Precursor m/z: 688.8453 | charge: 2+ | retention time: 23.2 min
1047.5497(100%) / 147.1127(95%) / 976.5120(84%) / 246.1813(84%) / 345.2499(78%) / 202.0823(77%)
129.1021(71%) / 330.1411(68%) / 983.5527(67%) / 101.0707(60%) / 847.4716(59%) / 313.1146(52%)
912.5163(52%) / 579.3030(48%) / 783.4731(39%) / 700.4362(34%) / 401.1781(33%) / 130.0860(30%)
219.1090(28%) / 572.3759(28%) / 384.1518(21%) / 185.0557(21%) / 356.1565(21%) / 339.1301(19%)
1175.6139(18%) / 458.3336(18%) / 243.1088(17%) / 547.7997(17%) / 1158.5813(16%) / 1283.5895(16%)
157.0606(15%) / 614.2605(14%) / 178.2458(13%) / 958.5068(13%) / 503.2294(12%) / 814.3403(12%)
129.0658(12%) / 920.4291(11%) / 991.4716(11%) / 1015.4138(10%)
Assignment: SNQAEM[Oxidation]QNIVVK
P(correct): 99%
Runners-up: none
Formula: C56H97N17O21S
Precursor error: -0.4 ppm
Cleavages seen: 10 of 11
Order taken from the database: S1-N2
Peaks accounted for:
immonium Q 101.0707
y1-H2O 129.1021
y1-NH3 130.0860
y1 147.1127
b2-NH3 185.0557
b2 202.0823
NQ internal 243.1088
y2 246.1813
b3-NH3 313.1146
b3 330.1411
y3 345.2499
b4-NH3 384.1518
b4 401.1781
y4 458.3336
M[Oxidation]QNI internal 503.2294
y5 572.3759
y10-H2O++ 579.3030
y6 700.4362
y7-CH4SO 783.4731
y7 847.4716
y8-CH4SO 912.5163
y8-H2O 958.5068
y8 976.5120
y9-CH4SO 983.5527
b9-NH3 1015.4138
y9 1047.5497
y10-NH3 1158.5813
y10 1175.6139

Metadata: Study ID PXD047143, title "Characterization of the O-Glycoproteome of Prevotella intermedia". The sample was taken from Prevotella intermedia ATCC 25611 = DSM 20706. Experimental condition: strain: ATCC 25611. Proteolysis: trypsin. Instrument: Orbitrap Fusion Lumos.